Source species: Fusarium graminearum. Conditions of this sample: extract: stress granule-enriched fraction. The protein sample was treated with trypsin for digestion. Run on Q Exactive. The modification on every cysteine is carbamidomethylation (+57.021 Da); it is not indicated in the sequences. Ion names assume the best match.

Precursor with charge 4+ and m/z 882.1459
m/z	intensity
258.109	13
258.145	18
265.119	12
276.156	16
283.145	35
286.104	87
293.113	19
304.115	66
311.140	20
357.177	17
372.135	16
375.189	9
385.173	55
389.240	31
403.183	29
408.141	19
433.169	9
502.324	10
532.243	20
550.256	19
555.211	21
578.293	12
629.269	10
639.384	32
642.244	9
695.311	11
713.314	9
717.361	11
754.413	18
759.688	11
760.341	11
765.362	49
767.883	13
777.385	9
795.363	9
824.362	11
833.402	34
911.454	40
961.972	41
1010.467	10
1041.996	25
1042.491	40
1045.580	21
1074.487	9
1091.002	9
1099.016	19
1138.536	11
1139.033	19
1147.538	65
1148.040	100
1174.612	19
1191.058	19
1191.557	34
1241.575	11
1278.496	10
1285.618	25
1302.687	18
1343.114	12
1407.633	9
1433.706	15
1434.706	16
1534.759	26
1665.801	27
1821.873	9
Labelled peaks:
276.16  y2 +EK
389.24  y3 +L
502.32  y4 +I
639.38  y5 +H
754.41  y6 +D
1045.58  y8 +YK
1174.61  y9 +E
1302.69  y10 +Q
1433.71  y11 +M
717.36  y11^2+
1534.76  y12 +T
767.88  y12^2+
1665.80  y13 +M
833.40  y13^2+
1821.87  y15 +GV
911.45  y15^2+
961.97  y16^2+ +T
1042.00  y17^2+ +C
1099.02  y18^2+ +N
1147.54  y19^2+ +P
765.36  y19^3+
1191.06  y20^2+ +S
1241.58  y21^2+ +T
304.12  b3 +SDT
403.18  b4 +V
550.26  b5 +F
713.31  b6 +Y
258.15  y2-H2O
1138.54  y19-H2O^2+
1139.03  y19-NH3^2+
286.10  b3-H2O
385.17  b4-H2O
532.24  b5-H2O
695.31  b6-H2O
375.19  a4
258.11  internal QE
265.12  internal YE-CO
283.15  internal FY-CO
293.11  internal YE
311.14  internal FY
372.14  internal PNC
408.14  internal YED
555.21  internal FYED
629.27  internal PNCTGV
1042.49  y17^2+ isotope
1148.04  y19^2+ isotope
1191.56  y20^2+ isotope
1434.71  y11 isotope
Ranking:
1) SDTVFYEDSTSPNCTGVMTMQEYKDHILEK, probability 0.99
Mods: only the fixed ones
Calculated monoisotopic mass: 3524.5422 Da
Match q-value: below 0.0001
Protein: Transposase Tc1-like domain-containing protein (FUG_LOCUS18651, A0A2H3H1X8)
Protein positions: 219-248
Protein's organism: Gibberella zeae
Order not shown by the fragments: S1-T3, E7-S9, G16-V17, Y23-K24, E29-K30